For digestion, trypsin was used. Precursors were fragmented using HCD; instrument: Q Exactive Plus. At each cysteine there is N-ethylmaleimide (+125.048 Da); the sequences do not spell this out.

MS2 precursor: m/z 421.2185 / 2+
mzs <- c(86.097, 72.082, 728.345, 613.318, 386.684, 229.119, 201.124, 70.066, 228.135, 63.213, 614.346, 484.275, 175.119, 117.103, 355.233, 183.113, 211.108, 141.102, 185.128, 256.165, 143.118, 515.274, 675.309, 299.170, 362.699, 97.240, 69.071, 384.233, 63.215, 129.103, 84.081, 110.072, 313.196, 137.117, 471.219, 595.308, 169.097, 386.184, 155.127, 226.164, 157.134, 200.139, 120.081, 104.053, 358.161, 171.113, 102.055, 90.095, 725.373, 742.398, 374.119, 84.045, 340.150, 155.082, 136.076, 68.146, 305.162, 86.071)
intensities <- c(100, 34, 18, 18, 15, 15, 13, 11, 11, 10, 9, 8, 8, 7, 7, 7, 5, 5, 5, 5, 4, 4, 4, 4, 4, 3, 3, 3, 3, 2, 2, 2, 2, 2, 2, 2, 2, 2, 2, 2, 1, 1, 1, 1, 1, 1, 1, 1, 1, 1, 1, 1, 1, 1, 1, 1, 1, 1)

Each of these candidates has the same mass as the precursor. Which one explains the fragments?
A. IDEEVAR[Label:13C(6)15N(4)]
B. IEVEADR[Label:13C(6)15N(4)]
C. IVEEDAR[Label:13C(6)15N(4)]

A - IDEEVAR[Label:13C(6)15N(4)].

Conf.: secure, 99%
Annotated peaks:
V immonium 72.082
E-H2O immonium 84.045
L/I immonium 86.097
E immonium 102.055
internal VA-CO 143.118
internal VA 171.113
y(1)+ 185.128
a(2)+ 201.124
b(2)-H2O+ 211.108
b(2)+ 229.119
y(2)+ 256.165
b(3)-H2O+ 340.150
y(3)+ 355.233
b(3)+ 358.161
internal DEE 374.119
y(4)+ 484.275
y(5)-H2O+ 595.308
y(5)+ 613.318
y(6)+ 728.345